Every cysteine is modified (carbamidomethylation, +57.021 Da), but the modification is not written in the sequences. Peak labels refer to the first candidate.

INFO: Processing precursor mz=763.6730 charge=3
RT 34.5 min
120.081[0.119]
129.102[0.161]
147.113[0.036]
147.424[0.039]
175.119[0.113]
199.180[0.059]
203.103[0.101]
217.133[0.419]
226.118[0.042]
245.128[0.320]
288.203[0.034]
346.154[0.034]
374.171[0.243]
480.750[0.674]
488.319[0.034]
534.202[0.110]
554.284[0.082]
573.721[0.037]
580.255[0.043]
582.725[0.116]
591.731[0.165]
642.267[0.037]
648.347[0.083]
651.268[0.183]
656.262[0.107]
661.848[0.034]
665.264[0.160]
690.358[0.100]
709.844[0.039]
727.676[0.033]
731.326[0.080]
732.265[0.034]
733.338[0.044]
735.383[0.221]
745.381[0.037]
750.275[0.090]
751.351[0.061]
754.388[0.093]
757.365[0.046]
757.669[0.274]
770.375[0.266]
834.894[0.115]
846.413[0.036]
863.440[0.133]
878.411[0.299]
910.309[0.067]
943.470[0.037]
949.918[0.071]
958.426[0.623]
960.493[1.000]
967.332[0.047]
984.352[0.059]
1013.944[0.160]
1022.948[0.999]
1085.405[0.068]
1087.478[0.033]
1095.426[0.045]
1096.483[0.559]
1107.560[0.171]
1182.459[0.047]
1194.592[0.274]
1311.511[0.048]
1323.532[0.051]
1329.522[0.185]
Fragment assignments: 175.12 [y1], 288.20 [y2], 488.32 [y4], 648.35 [y5], 735.38 [y6], 863.44 [y7], 960.49 [y8], 480.75 [y8++], 1107.56 [y9], 554.28 [y9++], 1194.59 [y10], 661.85 [y11++], 690.36 [y12++], 770.38 [y13++], 834.89 [y14++], 878.41 [y15++], 958.43 [y16++], 1022.95 [y17++], 1096.48 [y18++], 731.33 [y18+++], 245.13 [b2], 374.17 [b3], 534.20 [b4], 750.28 [b6], 910.31 [b7], 967.33 [b8], 1095.43 [b9], 1182.46 [b10], 591.73 [b10++], 1329.52 [b11], 665.26 [b11++], 846.41 [y7-NH3], 943.47 [y8-NH3], 949.92 [y16-NH3++], 1013.94 [y17-H2O++], 1087.48 [y18-H2O++], 732.27 [b6-H2O], 582.73 [b10-H2O++], 1311.51 [b11-H2O], 656.26 [b11-H2O++], 217.13 [a2], 757.67 [precursor-H2O+++], 226.12 [internal PQ], 346.15 [internal CGK], 120.08 [imm(F)]
Best match: PFECSECGKSFPQSCSLLR
Confidence: 0.99
Modified residues: only the fixed ones; Formula: C96H149N27O32S3; Calculated monoisotopic mass: 2288.0024 Da; Error: -2.3 ppm; Observed mass: 2287.997 Da; Order taken from the database: S16-L17

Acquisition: Sample details: run type: standard. Fragment ions were generated by HCD. Sample: chemically synthesised peptides.